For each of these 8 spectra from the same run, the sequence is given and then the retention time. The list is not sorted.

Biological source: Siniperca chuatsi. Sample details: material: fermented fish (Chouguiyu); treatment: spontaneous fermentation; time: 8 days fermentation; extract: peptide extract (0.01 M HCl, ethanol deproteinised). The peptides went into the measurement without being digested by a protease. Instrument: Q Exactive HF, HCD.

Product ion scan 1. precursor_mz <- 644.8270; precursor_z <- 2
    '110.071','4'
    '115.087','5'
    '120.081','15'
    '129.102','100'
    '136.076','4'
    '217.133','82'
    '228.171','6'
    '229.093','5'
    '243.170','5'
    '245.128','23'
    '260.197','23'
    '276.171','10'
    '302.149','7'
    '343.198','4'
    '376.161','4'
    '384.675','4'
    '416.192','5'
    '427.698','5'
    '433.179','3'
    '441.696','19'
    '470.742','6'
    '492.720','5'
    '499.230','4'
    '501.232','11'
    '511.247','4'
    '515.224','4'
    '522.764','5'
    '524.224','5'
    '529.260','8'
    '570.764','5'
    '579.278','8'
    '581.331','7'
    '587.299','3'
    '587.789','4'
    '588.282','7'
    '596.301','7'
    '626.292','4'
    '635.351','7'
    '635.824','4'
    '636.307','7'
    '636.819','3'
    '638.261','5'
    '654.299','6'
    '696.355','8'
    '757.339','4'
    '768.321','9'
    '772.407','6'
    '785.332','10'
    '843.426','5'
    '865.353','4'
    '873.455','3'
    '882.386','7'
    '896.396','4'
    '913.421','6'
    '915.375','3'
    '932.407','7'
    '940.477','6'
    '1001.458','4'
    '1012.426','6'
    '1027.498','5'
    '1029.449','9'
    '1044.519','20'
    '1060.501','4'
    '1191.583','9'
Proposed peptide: PFGNTHNNFKL
How sure: 99%
Peak labels:
    '110.071','4' imm H
    '115.087','5' unknown
    '120.081','15' imm F
    '129.102','100' unknown
    '136.076','4' unknown
    '217.133','82' a2
    '228.171','6' unknown
    '229.093','5' internal NN
    '243.170','5' y2-NH3
    '245.128','23' b2
    '260.197','23' y2
    '276.171','10' internal FK
    '302.149','7' b3
    '343.198','4' unknown
    '376.161','4' b7-NH3^2+
    '384.675','4' b7^2+
    '416.192','5' b4
    '427.698','5' unknown
    '433.179','3' b8-NH3^2+
    '441.696','19' b8^2+
    '470.742','6' unknown
    '492.720','5' unknown
    '499.230','4' b5-H2O
    '501.232','11' unknown
    '511.247','4' unknown
    '515.224','4' b9^2+
    '522.764','5' y9^2+
    '524.224','5' unknown
    '529.260','8' unknown
    '570.764','5' b10-NH3^2+
    '579.278','8' b10^2+
    '581.331','7' unknown
    '587.299','3' y10-H2O^2+
    '587.789','4' y10-NH3^2+
    '588.282','7' unknown
    '596.301','7' y10^2+
    '626.292','4' unknown
    '635.351','7' y5
    '635.824','4' precursor-H2O^2+
    '636.307','7' precursor-NH3^2+
    '636.819','3' unknown
    '638.261','5' unknown
    '654.299','6' b6
    '696.355','8' unknown
    '757.339','4' unknown
    '768.321','9' unknown
    '772.407','6' y6
    '785.332','10' unknown
    '843.426','5' unknown
    '865.353','4' b8-NH3
    '873.455','3' y7
    '882.386','7' b8
    '896.396','4' unknown
    '913.421','6' unknown
    '915.375','3' unknown
    '932.407','7' unknown
    '940.477','6' unknown
    '1001.458','4' a9
    '1012.426','6' b9-NH3
    '1027.498','5' y9-NH3
    '1029.449','9' b9
    '1044.519','20' y9
    '1060.501','4' unknown
    '1191.583','9' y10
tR = 33.6 min

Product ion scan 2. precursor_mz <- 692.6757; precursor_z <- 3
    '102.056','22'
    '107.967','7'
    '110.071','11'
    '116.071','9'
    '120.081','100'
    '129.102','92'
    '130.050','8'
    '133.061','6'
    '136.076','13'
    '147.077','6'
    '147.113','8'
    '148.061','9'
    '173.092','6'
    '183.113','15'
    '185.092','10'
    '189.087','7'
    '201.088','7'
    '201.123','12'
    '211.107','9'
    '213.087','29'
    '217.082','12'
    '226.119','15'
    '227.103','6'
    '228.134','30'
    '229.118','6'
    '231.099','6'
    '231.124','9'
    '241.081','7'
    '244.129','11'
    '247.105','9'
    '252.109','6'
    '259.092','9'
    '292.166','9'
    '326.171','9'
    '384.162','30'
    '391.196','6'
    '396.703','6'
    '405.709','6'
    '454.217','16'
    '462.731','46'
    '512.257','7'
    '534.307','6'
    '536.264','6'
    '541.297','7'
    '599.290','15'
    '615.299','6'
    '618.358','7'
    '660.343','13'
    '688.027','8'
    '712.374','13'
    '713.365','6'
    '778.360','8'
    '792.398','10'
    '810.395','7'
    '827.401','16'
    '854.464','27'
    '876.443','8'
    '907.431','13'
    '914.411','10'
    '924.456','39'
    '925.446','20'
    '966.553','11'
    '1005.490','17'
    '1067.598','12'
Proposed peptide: LNYKVEEEFPDLSKHNN
How sure: 99%
Peak labels:
    '102.056','22' imm E
    '107.967','7' unknown
    '110.071','11' imm H
    '116.071','9' unknown
    '120.081','100' imm F
    '129.102','92' unknown
    '130.050','8' unknown
    '133.061','6' y1
    '136.076','13' imm Y
    '147.077','6' unknown
    '147.113','8' unknown
    '148.061','9' unknown
    '173.092','6' unknown
    '183.113','15' internal LS-H2O
    '185.092','10' internal PD-CO
    '189.087','7' unknown
    '201.088','7' unknown
    '201.123','12' internal LS
    '211.107','9' b2-NH3
    '213.087','29' internal PD
    '217.082','12' unknown
    '226.119','15' unknown
    '227.103','6' unknown
    '228.134','30' b2
    '229.118','6' internal VE
    '231.099','6' internal EE-CO
    '231.124','9' unknown
    '241.081','7' internal EE-H2O
    '244.129','11' unknown
    '247.105','9' y2
    '252.109','6' internal HN
    '259.092','9' internal EE
    '292.166','9' internal YK
    '326.171','9' internal PDL
    '384.162','30' y3
    '391.196','6' b3
    '396.703','6' unknown
    '405.709','6' unknown
    '454.217','16' y8-NH3^2+
    '462.731','46' y8^2+
    '512.257','7' y4
    '534.307','6' unknown
    '536.264','6' y9^2+
    '541.297','7' internal PDLSK
    '599.290','15' y5
    '615.299','6' unknown
    '618.358','7' b5
    '660.343','13' unknown
    '688.027','8' unknown
    '712.374','13' y6
    '713.365','6' unknown
    '778.360','8' unknown
    '792.398','10' unknown
    '810.395','7' unknown
    '827.401','16' y7
    '854.464','27' unknown
    '876.443','8' b7
    '907.431','13' y8-NH3
    '914.411','10' unknown
    '924.456','39' y8
    '925.446','20' unknown
    '966.553','11' unknown
    '1005.490','17' b8
    '1067.598','12' unknown
tR = 40.2 min

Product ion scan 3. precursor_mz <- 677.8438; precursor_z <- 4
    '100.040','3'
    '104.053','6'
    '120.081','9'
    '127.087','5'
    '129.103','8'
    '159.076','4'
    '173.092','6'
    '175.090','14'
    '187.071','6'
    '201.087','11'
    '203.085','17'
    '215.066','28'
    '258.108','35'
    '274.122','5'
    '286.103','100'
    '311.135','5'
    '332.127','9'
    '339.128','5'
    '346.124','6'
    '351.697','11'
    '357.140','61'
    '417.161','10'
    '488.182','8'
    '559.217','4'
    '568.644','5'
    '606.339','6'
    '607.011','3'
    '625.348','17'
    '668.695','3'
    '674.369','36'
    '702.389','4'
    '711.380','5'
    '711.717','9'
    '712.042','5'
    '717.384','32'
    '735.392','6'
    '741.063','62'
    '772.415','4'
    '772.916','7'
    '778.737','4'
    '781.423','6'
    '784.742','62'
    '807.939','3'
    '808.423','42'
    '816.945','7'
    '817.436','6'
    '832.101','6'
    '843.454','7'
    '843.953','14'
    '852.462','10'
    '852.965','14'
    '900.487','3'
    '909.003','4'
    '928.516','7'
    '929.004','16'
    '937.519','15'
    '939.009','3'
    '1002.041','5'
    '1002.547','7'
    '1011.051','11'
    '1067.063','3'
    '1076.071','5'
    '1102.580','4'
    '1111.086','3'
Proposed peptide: (ac)-GDAAMAEFGLAAPYLRKSDRERLE
How sure: 99%
Peak labels:
    '100.040','3' b1
    '104.053','6' imm M
    '120.081','9' imm F
    '127.087','5' unknown
    '129.103','8' unknown
    '159.076','4' unknown
    '173.092','6' internal AE-CO
    '175.090','14' internal AM-CO
    '187.071','6' a2
    '201.087','11' internal AE
    '203.085','17' internal AM
    '215.066','28' b2
    '258.108','35' a3
    '274.122','5' internal AAM
    '286.103','100' b3
    '311.135','5' unknown
    '332.127','9' internal MAE
    '339.128','5' b4-H2O
    '346.124','6' unknown
    '351.697','11' y5^2+
    '357.140','61' b4
    '417.161','10' unknown
    '488.182','8' b5
    '559.217','4' b6
    '568.644','5' y14^3+
    '606.339','6' y15^3+
    '607.011','3' unknown
    '625.348','17' y16^3+
    '668.695','3' unknown
    '674.369','36' y17^3+
    '702.389','4' y5
    '711.380','5' unknown
    '711.717','9' unknown
    '712.042','5' unknown
    '717.384','32' y18^3+
    '735.392','6' unknown
    '741.063','62' y19^3+
    '772.415','4' y12-H2O^2+
    '772.916','7' y12-NH3^2+
    '778.737','4' unknown
    '781.423','6' y12^2+
    '784.742','62' y20^3+
    '807.939','3' y13-H2O^2+
    '808.423','42' y21^3+
    '816.945','7' y13^2+
    '817.436','6' unknown
    '832.101','6' y22^3+
    '843.454','7' y14-H2O^2+
    '843.953','14' y14-NH3^2+
    '852.462','10' y14^2+
    '852.965','14' y14^2+ isotope
    '900.487','3' y15-NH3^2+
    '909.003','4' y15^2+
    '928.516','7' y16-H2O^2+
    '929.004','16' y16-NH3^2+
    '937.519','15' y16^2+
    '939.009','3' unknown
    '1002.041','5' y17-H2O^2+
    '1002.547','7' y17-H2O^2+ isotope
    '1011.051','11' y17^2+
    '1067.063','3' y18-NH3^2+
    '1076.071','5' unknown
    '1102.580','4' y19-NH3^2+
    '1111.086','3' y19^2+
tR = 61.4 min

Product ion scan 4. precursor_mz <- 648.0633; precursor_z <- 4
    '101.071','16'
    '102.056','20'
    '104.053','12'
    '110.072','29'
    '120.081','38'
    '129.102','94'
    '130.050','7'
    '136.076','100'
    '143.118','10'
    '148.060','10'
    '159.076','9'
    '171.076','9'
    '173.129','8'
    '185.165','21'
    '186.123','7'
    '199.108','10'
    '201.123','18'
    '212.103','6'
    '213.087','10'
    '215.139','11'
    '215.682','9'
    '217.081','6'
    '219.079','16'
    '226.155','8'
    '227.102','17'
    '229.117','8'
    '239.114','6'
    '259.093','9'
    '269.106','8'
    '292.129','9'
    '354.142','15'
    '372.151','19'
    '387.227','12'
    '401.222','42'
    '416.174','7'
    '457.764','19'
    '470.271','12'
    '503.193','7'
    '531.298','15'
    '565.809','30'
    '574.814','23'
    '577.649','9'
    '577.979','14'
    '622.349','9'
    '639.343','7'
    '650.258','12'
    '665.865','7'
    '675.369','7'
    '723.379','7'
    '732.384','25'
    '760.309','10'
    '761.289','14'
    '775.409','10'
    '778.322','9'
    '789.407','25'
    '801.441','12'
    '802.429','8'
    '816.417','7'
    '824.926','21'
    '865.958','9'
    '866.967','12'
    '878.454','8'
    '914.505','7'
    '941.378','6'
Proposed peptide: RIEAPPHIFSISDNAYQFMHTD
How sure: 99%
Peak labels:
    '101.071','16' imm Q
    '102.056','20' imm E
    '104.053','12' imm M
    '110.072','29' imm H
    '120.081','38' imm F
    '129.102','94' unknown
    '130.050','7' unknown
    '136.076','100' imm Y
    '143.118','10' unknown
    '148.060','10' unknown
    '159.076','9' unknown
    '171.076','9' unknown
    '173.129','8' internal SI-CO
    '185.165','21' unknown
    '186.123','7' unknown
    '199.108','10' unknown
    '201.123','18' internal SI
    '212.103','6' unknown
    '213.087','10' unknown
    '215.139','11' unknown
    '215.682','9' unknown
    '217.081','6' y2-H2O
    '219.079','16' unknown
    '226.155','8' unknown
    '227.102','17' unknown
    '229.117','8' unknown
    '239.114','6' internal HT
    '259.093','9' unknown
    '269.106','8' internal MH
    '292.129','9' internal YQ
    '354.142','15' y3-H2O
    '372.151','19' y3
    '387.227','12' unknown
    '401.222','42' b7^2+
    '416.174','7' internal FMH
    '457.764','19' b8^2+
    '470.271','12' b4
    '503.193','7' y4
    '531.298','15' b9^2+
    '565.809','30' b10-H2O^2+
    '574.814','23' b10^2+
    '577.649','9' unknown
    '577.979','14' unknown
    '622.349','9' b11-H2O^2+
    '639.343','7' unknown
    '650.258','12' y5
    '665.865','7' b12-H2O^2+
    '675.369','7' unknown
    '723.379','7' b13-H2O^2+
    '732.384','25' b13^2+
    '760.309','10' y6-H2O
    '761.289','14' y6-NH3
    '775.409','10' unknown
    '778.322','9' y6
    '789.407','25' b14^2+
    '801.441','12' b7
    '802.429','8' unknown
    '816.417','7' b15-NH3^2+
    '824.926','21' b15^2+
    '865.958','9' unknown
    '866.967','12' unknown
    '878.454','8' unknown
    '914.505','7' unknown
    '941.378','6' y7
tR = 58.9 min

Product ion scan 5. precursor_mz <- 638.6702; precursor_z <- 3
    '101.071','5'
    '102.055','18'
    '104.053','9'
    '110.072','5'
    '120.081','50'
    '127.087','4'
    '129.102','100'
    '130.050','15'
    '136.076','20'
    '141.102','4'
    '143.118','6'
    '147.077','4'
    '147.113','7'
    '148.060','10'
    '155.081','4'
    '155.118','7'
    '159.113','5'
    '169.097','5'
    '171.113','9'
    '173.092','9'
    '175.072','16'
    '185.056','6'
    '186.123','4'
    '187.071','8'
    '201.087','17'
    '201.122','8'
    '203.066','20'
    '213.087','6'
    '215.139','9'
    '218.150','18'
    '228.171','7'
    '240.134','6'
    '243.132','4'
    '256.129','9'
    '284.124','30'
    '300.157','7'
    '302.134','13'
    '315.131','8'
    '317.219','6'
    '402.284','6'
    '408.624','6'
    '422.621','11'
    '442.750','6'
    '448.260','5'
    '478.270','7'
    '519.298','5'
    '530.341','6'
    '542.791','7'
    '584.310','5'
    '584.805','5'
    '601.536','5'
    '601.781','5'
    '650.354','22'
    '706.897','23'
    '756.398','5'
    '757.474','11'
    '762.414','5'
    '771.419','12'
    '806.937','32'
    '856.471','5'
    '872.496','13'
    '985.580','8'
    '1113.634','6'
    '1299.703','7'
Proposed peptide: DSVAELGEQIDNLQRVK
How sure: 99%
Peak labels:
    '101.071','5' imm Q
    '102.055','18' imm E
    '104.053','9' unknown
    '110.072','5' unknown
    '120.081','50' unknown
    '127.087','4' unknown
    '129.102','100' y1-H2O
    '130.050','15' unknown
    '136.076','20' unknown
    '141.102','4' unknown
    '143.118','6' unknown
    '147.077','4' unknown
    '147.113','7' y1
    '148.060','10' unknown
    '155.081','4' unknown
    '155.118','7' unknown
    '159.113','5' unknown
    '169.097','5' unknown
    '171.113','9' unknown
    '173.092','9' unknown
    '175.072','16' a2
    '185.056','6' b2-H2O
    '186.123','4' unknown
    '187.071','8' unknown
    '201.087','17' unknown
    '201.122','8' unknown
    '203.066','20' b2
    '213.087','6' unknown
    '215.139','9' unknown
    '218.150','18' unknown
    '228.171','7' y2-H2O
    '240.134','6' unknown
    '243.132','4' unknown
    '256.129','9' unknown
    '284.124','30' b3-H2O
    '300.157','7' internal VAE
    '302.134','13' b3
    '315.131','8' internal GEQ
    '317.219','6' unknown
    '402.284','6' y3
    '408.624','6' unknown
    '422.621','11' unknown
    '442.750','6' unknown
    '448.260','5' unknown
    '478.270','7' unknown
    '519.298','5' unknown
    '530.341','6' y4
    '542.791','7' unknown
    '584.310','5' unknown
    '584.805','5' unknown
    '601.536','5' unknown
    '601.781','5' unknown
    '650.354','22' y11^2+
    '706.897','23' y12^2+
    '756.398','5' unknown
    '757.474','11' y6
    '762.414','5' y13-H2O^2+
    '771.419','12' y13^2+
    '806.937','32' y14^2+
    '856.471','5' y15^2+
    '872.496','13' y7
    '985.580','8' y8
    '1113.634','6' y9
    '1299.703','7' y11
tR = 54.7 min

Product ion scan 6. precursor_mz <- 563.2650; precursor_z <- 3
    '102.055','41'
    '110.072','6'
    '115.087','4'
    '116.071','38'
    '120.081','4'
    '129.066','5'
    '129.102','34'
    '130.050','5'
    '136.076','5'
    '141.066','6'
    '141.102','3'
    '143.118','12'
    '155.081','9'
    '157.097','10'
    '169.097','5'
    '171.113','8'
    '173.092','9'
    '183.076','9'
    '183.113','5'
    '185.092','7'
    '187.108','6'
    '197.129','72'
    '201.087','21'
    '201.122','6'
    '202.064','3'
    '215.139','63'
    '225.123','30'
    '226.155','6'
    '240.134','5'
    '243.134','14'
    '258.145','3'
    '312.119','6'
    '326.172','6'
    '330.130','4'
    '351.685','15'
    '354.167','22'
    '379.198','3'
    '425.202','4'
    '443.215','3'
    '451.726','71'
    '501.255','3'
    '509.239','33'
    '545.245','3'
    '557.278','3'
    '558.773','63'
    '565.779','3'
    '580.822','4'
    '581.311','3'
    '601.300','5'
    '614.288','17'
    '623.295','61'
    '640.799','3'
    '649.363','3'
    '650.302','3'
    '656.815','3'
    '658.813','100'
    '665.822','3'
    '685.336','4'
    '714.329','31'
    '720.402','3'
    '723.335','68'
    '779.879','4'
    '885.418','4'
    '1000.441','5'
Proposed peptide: ELEAEVDAEQRRGAD
How sure: 90%
Peak labels:
    '102.055','41' a1
    '110.072','6' unknown
    '115.087','4' unknown
    '116.071','38' unknown
    '120.081','4' unknown
    '129.066','5' internal GA
    '129.102','34' unknown
    '130.050','5' unknown
    '136.076','5' unknown
    '141.066','6' unknown
    '141.102','3' unknown
    '143.118','12' unknown
    '155.081','9' unknown
    '157.097','10' unknown
    '169.097','5' unknown
    '171.113','8' unknown
    '173.092','9' internal EA-CO
    '183.076','9' internal EA-H2O
    '183.113','5' unknown
    '185.092','7' unknown
    '187.108','6' unknown
    '197.129','72' unknown
    '201.087','21' internal EA
    '201.122','6' unknown
    '202.064','3' unknown
    '215.139','63' a2
    '225.123','30' b2-H2O
    '226.155','6' unknown
    '240.134','5' unknown
    '243.134','14' b2
    '258.145','3' unknown
    '312.119','6' internal EAE-H2O
    '326.172','6' unknown
    '330.130','4' internal EAE
    '351.685','15' y6^2+
    '354.167','22' b3-H2O
    '379.198','3' unknown
    '425.202','4' b4-H2O
    '443.215','3' b4
    '451.726','71' y8^2+
    '501.255','3' unknown
    '509.239','33' y9^2+
    '545.245','3' unknown
    '557.278','3' y5-NH3
    '558.773','63' y10^2+
    '565.779','3' unknown
    '580.822','4' unknown
    '581.311','3' unknown
    '601.300','5' unknown
    '614.288','17' y11-H2O^2+
    '623.295','61' y11^2+
    '640.799','3' unknown
    '649.363','3' unknown
    '650.302','3' y12-NH3^2+
    '656.815','3' unknown
    '658.813','100' y12^2+
    '665.822','3' unknown
    '685.336','4' y6-NH3
    '714.329','31' y13-H2O^2+
    '720.402','3' unknown
    '723.335','68' y13^2+
    '779.879','4' y14^2+
    '885.418','4' y8-NH3
    '1000.441','5' y9-NH3
tR = 25.0 min

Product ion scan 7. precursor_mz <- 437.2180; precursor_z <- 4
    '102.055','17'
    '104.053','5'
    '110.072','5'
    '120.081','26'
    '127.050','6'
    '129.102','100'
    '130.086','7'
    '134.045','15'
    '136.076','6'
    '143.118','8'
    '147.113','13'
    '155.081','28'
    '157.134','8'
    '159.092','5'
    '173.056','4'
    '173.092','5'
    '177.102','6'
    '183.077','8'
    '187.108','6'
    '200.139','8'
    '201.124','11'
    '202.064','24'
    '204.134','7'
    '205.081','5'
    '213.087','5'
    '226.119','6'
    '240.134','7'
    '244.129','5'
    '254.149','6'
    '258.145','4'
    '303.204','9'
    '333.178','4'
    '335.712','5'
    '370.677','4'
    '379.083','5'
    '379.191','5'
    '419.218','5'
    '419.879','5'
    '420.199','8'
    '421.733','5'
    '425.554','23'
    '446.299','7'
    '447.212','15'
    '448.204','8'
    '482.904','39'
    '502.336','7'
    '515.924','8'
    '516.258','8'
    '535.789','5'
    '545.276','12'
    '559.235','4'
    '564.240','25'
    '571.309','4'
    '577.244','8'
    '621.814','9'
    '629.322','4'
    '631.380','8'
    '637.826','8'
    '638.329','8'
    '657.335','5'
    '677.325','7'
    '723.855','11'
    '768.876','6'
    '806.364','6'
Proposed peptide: EAVGDWRKNIEDKAD
How sure: 99%
Peak labels:
    '102.055','17' a1
    '104.053','5' unknown
    '110.072','5' unknown
    '120.081','26' unknown
    '127.050','6' unknown
    '129.102','100' unknown
    '130.086','7' unknown
    '134.045','15' y1
    '136.076','6' unknown
    '143.118','8' unknown
    '147.113','13' unknown
    '155.081','28' unknown
    '157.134','8' unknown
    '159.092','5' imm W
    '173.056','4' unknown
    '173.092','5' a2
    '177.102','6' unknown
    '183.077','8' b2-H2O
    '187.108','6' unknown
    '200.139','8' unknown
    '201.124','11' unknown
    '202.064','24' unknown
    '204.134','7' unknown
    '205.081','5' y2
    '213.087','5' unknown
    '226.119','6' unknown
    '240.134','7' unknown
    '244.129','5' unknown
    '254.149','6' unknown
    '258.145','4' unknown
    '303.204','9' unknown
    '333.178','4' y3
    '335.712','5' unknown
    '370.677','4' unknown
    '379.083','5' unknown
    '379.191','5' unknown
    '419.218','5' unknown
    '419.879','5' unknown
    '420.199','8' unknown
    '421.733','5' unknown
    '425.554','23' y10^3+
    '446.299','7' unknown
    '447.212','15' unknown
    '448.204','8' y4
    '482.904','39' y12^3+
    '502.336','7' unknown
    '515.924','8' y13^3+
    '516.258','8' y13^3+ isotope
    '535.789','5' y9-H2O^2+
    '545.276','12' unknown
    '559.235','4' y5-H2O
    '564.240','25' unknown
    '571.309','4' unknown
    '577.244','8' y5
    '621.814','9' unknown
    '629.322','4' y10-NH3^2+
    '631.380','8' unknown
    '637.826','8' y10^2+
    '638.329','8' y10^2+ isotope
    '657.335','5' unknown
    '677.325','7' unknown
    '723.855','11' y12^2+
    '768.876','6' unknown
    '806.364','6' unknown
tR = 32.2 min

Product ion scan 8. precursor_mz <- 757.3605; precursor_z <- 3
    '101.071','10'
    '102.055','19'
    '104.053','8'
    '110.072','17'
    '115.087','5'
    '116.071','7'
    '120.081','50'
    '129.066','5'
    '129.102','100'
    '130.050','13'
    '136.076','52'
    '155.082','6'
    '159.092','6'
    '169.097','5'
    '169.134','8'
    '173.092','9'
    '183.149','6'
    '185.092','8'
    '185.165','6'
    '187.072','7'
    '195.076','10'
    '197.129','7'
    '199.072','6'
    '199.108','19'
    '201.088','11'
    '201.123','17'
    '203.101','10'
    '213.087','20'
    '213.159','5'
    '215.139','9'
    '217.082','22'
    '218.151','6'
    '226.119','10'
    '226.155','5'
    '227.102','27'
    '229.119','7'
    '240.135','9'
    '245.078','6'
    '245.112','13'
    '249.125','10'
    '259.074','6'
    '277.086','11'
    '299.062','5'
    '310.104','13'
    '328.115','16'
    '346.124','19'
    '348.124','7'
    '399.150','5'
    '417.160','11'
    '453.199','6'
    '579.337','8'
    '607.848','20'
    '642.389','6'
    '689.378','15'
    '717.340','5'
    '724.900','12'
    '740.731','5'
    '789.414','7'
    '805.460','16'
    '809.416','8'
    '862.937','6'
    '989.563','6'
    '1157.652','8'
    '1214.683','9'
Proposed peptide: (ac)-STDAEMECFGPAALYLRKPE
How sure: 90%
Peak labels:
    '101.071','10' unknown
    '102.055','19' a1
    '104.053','8' imm M
    '110.072','17' unknown
    '115.087','5' unknown
    '116.071','7' unknown
    '120.081','50' imm F
    '129.066','5' unknown
    '129.102','100' unknown
    '130.050','13' b1
    '136.076','52' imm Y
    '155.082','6' internal GP
    '159.092','6' unknown
    '169.097','5' internal PA
    '169.134','8' unknown
    '173.092','9' internal AE-CO
    '183.149','6' unknown
    '185.092','8' unknown
    '185.165','6' unknown
    '187.072','7' internal DA
    '195.076','10' unknown
    '197.129','7' unknown
    '199.072','6' internal TD-H2O
    '199.108','19' unknown
    '201.088','11' internal AE
    '201.123','17' unknown
    '203.101','10' a2
    '213.087','20' b2-H2O
    '213.159','5' unknown
    '215.139','9' unknown
    '217.082','22' internal TD
    '218.151','6' unknown
    '226.119','10' internal GPA
    '226.155','5' internal KP
    '227.102','27' y2-H2O
    '229.119','7' unknown
    '240.135','9' internal PAA
    '245.078','6' unknown
    '245.112','13' y2
    '249.125','10' unknown
    '259.074','6' unknown
    '277.086','11' unknown
    '299.062','5' unknown
    '310.104','13' unknown
    '328.115','16' b3-H2O
    '346.124','19' b3
    '348.124','7' unknown
    '399.150','5' b4-H2O
    '417.160','11' b4
    '453.199','6' unknown
    '579.337','8' y10^2+
    '607.848','20' y11^2+
    '642.389','6' y5
    '689.378','15' unknown
    '717.340','5' unknown
    '724.900','12' unknown
    '740.731','5' unknown
    '789.414','7' unknown
    '805.460','16' y6
    '809.416','8' unknown
    '862.937','6' y15^2+
    '989.563','6' y8
    '1157.652','8' y10
    '1214.683','9' y11
tR = 56.0 min